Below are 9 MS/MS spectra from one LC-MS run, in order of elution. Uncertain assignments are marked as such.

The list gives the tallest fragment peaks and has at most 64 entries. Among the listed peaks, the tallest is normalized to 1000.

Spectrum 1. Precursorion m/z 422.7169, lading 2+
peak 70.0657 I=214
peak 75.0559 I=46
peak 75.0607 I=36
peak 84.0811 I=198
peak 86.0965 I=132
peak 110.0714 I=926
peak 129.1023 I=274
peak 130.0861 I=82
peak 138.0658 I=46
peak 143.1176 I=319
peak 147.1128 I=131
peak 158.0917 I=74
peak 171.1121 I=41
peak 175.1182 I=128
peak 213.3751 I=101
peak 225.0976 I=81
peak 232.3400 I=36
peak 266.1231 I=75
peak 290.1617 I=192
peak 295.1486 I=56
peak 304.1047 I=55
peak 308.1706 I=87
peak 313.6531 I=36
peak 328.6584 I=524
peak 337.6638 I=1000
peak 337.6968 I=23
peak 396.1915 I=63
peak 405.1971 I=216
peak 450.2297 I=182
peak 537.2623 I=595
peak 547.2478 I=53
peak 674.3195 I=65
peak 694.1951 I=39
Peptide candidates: no confident match

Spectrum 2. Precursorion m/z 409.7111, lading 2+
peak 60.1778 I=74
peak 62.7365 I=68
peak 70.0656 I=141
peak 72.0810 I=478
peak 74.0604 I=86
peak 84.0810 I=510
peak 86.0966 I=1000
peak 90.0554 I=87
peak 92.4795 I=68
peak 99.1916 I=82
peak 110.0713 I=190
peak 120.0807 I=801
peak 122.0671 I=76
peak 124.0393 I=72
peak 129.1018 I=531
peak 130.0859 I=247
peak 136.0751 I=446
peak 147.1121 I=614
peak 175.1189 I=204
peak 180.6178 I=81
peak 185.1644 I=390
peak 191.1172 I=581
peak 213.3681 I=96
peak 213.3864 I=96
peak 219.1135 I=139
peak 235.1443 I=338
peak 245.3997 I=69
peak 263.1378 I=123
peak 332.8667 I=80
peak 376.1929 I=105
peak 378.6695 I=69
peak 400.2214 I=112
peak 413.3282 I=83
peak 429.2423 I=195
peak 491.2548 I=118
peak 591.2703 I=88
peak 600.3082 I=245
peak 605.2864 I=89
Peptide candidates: {"AFGNPNAK": "55%"}
Explained peaks:
147.1121: y1
429.2423: y4
600.3082: y6
219.1135: b2
129.1018: y1-H2O
130.0859: y1-NH3
191.1172: a2
70.0656: immonium P
84.0810: immonium K-NH3
120.0807: immonium F

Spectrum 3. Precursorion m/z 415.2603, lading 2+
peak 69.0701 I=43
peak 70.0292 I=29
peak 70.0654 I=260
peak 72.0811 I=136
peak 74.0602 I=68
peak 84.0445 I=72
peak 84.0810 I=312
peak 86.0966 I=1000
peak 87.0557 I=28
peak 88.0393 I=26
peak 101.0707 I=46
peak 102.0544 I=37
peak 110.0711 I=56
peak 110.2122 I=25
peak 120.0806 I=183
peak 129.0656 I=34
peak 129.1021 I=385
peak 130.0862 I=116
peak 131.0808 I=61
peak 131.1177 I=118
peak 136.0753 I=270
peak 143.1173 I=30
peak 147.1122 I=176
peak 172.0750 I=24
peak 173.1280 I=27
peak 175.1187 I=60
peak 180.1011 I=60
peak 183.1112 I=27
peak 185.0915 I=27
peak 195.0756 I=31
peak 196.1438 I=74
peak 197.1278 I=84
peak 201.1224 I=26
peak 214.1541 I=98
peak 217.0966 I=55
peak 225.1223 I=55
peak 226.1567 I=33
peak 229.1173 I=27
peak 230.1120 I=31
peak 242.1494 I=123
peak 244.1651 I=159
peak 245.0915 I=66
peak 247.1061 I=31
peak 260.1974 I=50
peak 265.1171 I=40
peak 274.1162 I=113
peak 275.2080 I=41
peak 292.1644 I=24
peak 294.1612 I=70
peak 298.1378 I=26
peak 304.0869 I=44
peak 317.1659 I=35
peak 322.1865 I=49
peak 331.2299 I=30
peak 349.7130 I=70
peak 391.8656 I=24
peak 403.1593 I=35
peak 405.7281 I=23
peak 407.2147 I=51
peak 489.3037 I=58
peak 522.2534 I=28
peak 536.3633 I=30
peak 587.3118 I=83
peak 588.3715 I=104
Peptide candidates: {"IQVSAALK": "75%"}
Explained peaks:
147.1122: y1
260.1974: y2
331.2299: y3
489.3037: y5
588.3715: y6
242.1494: b2
129.1021: y1-H2O
130.0862: y1-NH3
349.7130: y7-H2O++
225.1223: b2-NH3
214.1541: a2
230.1120: int(SAA)
72.0811: immonium V
84.0445: immonium Q-NH3
84.0810: immonium K-NH3
86.0966: immonium L/I
101.0707: immonium Q

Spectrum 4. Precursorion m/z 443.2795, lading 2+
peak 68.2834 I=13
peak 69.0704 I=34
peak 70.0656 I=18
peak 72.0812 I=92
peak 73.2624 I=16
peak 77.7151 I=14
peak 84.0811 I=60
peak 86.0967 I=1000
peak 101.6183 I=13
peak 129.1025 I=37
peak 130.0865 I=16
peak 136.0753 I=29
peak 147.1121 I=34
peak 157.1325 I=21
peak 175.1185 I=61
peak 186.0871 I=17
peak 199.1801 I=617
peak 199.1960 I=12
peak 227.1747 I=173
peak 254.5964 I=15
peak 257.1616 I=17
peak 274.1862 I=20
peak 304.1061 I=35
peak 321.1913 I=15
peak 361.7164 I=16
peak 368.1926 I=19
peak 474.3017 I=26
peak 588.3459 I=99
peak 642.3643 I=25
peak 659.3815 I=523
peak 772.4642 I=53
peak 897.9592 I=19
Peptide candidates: {"IIANSLVR": "98%"}
Mods: none
Explained peaks:
175.1185: y1
274.1862: y2
474.3017: y4
588.3459: y5
659.3815: y6
772.4642: y7
227.1747: b2
257.1616: y2-NH3
321.1913: y6-H2O++
199.1801: a2
186.0871: int(AN)
72.0812: immonium V
86.0967: immonium L/I

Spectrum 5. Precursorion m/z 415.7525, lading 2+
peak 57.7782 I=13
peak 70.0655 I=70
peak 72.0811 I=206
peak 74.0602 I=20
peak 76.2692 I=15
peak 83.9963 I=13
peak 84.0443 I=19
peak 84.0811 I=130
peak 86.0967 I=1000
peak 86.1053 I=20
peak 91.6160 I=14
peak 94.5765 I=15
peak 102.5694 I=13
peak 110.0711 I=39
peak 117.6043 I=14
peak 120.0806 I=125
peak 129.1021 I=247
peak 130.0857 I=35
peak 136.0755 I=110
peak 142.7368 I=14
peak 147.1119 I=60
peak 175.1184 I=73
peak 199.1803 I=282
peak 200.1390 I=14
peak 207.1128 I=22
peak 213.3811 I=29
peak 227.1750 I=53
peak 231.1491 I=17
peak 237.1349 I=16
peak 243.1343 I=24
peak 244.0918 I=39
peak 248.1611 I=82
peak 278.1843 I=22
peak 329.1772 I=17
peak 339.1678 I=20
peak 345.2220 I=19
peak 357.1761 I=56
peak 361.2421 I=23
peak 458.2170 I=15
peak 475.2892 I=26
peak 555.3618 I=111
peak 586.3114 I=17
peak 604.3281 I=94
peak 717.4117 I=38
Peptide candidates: {"LLENITK": "95%"}
Mods: none
Explained peaks:
147.1119: y1
248.1611: y2
361.2421: y3
475.2892: y4
604.3281: y5
717.4117: y6
227.1750: b2
129.1021: y1-H2O
130.0857: y1-NH3
586.3114: y5-H2O
199.1803: a2
243.1343: int(LE)
244.0918: int(EN)
339.1678: int(LEN-H2O)
357.1761: int(LEN)
74.0602: immonium T
84.0443: immonium E-H2O
84.0811: immonium K-NH3
86.0967: immonium L/I

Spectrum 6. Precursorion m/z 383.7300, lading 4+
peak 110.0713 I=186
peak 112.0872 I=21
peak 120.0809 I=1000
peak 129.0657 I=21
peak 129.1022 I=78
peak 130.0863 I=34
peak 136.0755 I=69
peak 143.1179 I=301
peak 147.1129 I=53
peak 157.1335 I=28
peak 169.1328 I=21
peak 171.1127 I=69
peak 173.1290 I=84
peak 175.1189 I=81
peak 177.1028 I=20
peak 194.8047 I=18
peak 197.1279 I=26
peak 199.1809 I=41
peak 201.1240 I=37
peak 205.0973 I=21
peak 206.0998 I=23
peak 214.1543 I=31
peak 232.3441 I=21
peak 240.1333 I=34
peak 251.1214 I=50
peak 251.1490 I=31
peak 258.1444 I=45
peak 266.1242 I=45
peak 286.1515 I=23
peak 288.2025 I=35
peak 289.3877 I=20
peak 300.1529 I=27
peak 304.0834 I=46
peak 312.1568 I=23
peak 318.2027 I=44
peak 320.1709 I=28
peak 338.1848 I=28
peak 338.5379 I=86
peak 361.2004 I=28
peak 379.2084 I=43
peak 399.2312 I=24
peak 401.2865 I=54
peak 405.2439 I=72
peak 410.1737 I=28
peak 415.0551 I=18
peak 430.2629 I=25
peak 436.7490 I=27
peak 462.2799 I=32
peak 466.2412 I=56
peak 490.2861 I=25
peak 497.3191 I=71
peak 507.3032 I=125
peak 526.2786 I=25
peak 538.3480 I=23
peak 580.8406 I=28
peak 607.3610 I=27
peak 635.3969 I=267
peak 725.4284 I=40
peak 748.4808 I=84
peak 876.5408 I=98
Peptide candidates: unassigned
Part of the spectrum fits: FGISIHQIPHLLR [z=4] - y1 175.1189, b2 205.0973, y2 288.2025, y3 401.2865, y4 538.3480, y5 635.3969, y6 748.4808, y7 876.5408

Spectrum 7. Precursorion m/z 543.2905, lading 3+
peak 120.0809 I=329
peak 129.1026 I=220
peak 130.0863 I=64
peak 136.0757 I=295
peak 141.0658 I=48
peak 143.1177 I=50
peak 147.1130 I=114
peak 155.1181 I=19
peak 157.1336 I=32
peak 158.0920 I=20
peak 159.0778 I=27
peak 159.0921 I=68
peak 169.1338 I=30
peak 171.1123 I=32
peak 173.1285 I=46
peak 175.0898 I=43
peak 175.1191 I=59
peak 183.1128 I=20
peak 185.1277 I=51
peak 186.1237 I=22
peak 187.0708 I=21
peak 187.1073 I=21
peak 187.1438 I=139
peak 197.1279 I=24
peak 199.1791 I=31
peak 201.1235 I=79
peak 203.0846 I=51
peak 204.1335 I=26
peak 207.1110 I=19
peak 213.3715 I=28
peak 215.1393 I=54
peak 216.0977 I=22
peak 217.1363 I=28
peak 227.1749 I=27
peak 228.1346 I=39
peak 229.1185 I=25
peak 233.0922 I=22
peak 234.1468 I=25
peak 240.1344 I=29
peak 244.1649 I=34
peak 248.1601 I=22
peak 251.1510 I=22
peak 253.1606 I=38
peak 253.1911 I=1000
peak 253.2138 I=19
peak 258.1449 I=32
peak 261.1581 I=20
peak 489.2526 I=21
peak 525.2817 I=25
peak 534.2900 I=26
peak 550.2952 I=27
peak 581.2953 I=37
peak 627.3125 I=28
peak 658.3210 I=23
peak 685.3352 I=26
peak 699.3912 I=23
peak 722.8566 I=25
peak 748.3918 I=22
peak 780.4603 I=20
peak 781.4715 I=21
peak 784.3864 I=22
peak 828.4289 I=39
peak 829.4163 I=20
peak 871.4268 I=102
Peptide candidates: none found

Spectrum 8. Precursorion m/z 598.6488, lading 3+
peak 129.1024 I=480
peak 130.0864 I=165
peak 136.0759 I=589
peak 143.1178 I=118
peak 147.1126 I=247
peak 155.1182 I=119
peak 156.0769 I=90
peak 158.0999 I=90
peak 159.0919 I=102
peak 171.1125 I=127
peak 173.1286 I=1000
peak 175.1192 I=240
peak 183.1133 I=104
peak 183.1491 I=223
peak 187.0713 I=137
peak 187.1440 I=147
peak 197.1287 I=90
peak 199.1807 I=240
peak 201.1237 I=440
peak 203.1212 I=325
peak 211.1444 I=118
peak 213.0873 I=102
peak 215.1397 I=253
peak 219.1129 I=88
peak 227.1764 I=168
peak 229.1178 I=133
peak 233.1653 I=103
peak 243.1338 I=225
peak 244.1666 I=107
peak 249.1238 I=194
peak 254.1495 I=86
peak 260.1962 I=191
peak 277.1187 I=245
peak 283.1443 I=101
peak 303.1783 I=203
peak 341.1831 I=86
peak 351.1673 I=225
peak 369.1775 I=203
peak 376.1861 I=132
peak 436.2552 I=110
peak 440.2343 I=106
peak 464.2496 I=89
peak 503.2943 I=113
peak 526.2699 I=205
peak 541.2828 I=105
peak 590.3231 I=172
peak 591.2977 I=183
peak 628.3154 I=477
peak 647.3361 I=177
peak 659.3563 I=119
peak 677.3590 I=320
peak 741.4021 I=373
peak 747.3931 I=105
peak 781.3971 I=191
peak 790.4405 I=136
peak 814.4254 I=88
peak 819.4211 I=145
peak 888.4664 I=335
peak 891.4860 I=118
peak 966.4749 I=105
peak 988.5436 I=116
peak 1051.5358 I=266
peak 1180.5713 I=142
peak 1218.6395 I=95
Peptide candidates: {"EGLSILEYFISTHGAR with an M+1 precursor": "90%"}
Mods: none
Explained peaks:
175.1192: y1
303.1783: y3
440.2343: y4
541.2828: y5
628.3154: y6
741.4021: y7
888.4664: y8
1051.5358: y9
526.2699: y9++
1180.5713: y10
647.3361: y11++
747.3931: y13++
187.0713: b2
369.1775: b4-H2O
136.0759: immonium Y

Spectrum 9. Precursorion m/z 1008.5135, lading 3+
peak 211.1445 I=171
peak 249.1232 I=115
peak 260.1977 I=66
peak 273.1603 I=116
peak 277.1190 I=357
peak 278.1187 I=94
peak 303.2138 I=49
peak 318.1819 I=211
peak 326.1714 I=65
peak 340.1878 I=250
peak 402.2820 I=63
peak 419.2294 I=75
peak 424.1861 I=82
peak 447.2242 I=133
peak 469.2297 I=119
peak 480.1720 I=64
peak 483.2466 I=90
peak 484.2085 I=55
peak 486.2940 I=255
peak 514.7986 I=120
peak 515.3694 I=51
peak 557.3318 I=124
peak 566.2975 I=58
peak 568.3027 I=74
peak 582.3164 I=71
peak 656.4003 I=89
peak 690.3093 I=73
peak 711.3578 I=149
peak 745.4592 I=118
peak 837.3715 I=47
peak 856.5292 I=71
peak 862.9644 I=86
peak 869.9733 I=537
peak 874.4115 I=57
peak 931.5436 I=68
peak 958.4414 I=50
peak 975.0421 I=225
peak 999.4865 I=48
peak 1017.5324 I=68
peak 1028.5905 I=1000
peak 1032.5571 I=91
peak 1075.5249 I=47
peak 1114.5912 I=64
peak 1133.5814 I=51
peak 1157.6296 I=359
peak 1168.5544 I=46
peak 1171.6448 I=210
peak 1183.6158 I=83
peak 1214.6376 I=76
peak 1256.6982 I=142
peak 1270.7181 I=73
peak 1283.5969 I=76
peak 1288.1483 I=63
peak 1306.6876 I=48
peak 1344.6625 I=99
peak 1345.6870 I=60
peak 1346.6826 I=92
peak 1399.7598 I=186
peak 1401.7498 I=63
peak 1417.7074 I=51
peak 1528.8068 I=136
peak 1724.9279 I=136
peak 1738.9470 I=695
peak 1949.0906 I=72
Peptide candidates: unassigned

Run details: The biological material was derived from Maribacter sp. MAR_2009_72. Recorded for this sample: strain: MAR_2009_72 (DSM 29384); material: cells; medium: HaHa_100V with 0.3 g/L casamino acids; treatment: galactose; dose: 2 g/L; time: harvest at OD600 0.25. Protease used: trypsin. Measured on Q Exactive HF (HCD).